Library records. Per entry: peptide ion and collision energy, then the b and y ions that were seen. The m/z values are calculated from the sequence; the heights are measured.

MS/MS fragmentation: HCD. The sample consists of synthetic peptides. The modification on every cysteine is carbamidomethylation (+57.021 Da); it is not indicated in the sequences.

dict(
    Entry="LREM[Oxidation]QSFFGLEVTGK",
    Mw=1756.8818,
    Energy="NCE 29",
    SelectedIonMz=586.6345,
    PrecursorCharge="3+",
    MZ=np.array([147.1128, 204.1343, 267.1501, 270.1924, 273.6389, 305.1819, 323.6921, 337.6682, 381.1842, 399.2350, 404.2504, 425.7371, 454.7184, 499.2713, 528.2526, 533.2930, 546.2704, 556.7633, 646.3770, 674.3290, 703.3985, 761.3610, 850.4669, 908.4294, 997.5353, 1055.4979, 1084.5674, 1112.5193]),
    int=np.array([5, 10, 8, 4, 3, 28, 1, 6, 24, 4, 19, 16, 7, 2, 3, 30, 12, 2, 17, 14, 100, 30, 72, 36, 15, 3, 3, 6]),
    ion=["y1", "y2", "y5 2+", "b2", "b4 2+", "y3", "y6 2+", "b5 2+", "b6 2+", "b3", "y4", "y8 2+", "b7 2+", "y9 2+", "b8 2+", "y5", "b4", "b9 2+", "y6", "b5", "y7", "b6", "y8", "b7", "y9", "b8", "y10", "b9"]
)

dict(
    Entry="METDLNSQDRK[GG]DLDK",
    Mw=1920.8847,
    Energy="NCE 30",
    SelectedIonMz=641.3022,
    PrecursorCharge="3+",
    MZ=np.array([147.1128, 261.0904, 262.1397, 362.1380, 375.2238, 477.1650, 609.8073, 666.8287, 723.3708, 780.8843, 831.4081, 888.4897, 895.9294, 1218.6073]),
    int=np.array([4, 19, 5, 2, 5, 1, 6, 13, 22, 20, 100, 3, 41, 1]),
    ion=["y1", "b2", "y2", "b3", "y3", "b4", "y9 2+", "y10 2+", "y11 2+", "y12 2+", "y13 2+", "y6", "y14 2+", "y9"]
)

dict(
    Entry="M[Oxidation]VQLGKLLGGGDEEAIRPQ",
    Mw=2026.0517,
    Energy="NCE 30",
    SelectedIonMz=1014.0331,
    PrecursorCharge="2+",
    MZ=np.array([147.0764, 244.1292, 247.1111, 375.1697, 400.2303, 488.2537, 513.3143, 545.2752, 584.3515, 673.3702, 713.3940, 741.8992, 770.4099, 786.4542, 826.9520, 842.4366, 890.9813, 892.4722, 899.5383, 940.5154, 956.5598, 957.4636, 1071.5065, 1128.5280, 1185.6296, 1241.6121, 1354.6962, 1482.7911, 1539.8125, 1652.8966]),
    int=np.array([6, 39, 23, 65, 23, 19, 6, 10, 16, 6, 10, 10, 16, 26, 13, 26, 13, 13, 16, 6, 3, 3, 23, 100, 3, 65, 55, 13, 29, 10]),
    ion=["y1", "y2", "b2", "b3", "y3", "b4", "y4", "b5", "y5", "b6", "y6", "y14 2+", "y15 2+", "b7", "y16 2+", "y7", "y17 2+", "b17 2+", "b8", "y18 2+", "b9", "y8", "y10", "y11", "b12", "y12", "y13", "y14", "y15", "y16"]
)

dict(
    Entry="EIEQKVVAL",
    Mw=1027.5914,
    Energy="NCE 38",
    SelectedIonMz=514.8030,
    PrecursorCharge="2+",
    MZ=np.array([132.1019, 203.1390, 243.1339, 302.2074, 372.1765, 449.2556, 500.2351, 529.3708, 628.3301, 657.4294, 727.3985, 786.4720, 826.4669]),
    int=np.array([100, 59, 17, 3, 4, 10, 5, 11, 5, 3, 16, 2, 3]),
    ion=["y1", "y2", "b2", "y3", "b3", "b8 2+", "b4", "y5", "b5", "y6", "b6", "y7", "b7"]
)

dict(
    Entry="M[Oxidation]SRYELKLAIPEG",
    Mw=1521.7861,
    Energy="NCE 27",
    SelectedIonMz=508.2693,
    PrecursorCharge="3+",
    MZ=np.array([205.0819, 302.1347, 391.1758, 415.2187, 462.7340, 519.2761, 554.2391, 554.7946, 611.3367, 659.8630, 683.2817, 724.3843, 796.3658, 924.4608, 1037.5448]),
    int=np.array([4, 48, 2, 1, 4, 16, 1, 44, 100, 2, 7, 5, 21, 4, 2]),
    ion=["y2", "y3", "b3", "y4", "b7 2+", "b8 2+", "b4", "b9 2+", "b10 2+", "b11 2+", "b5", "b12 2+", "b6", "b7", "b8"]
)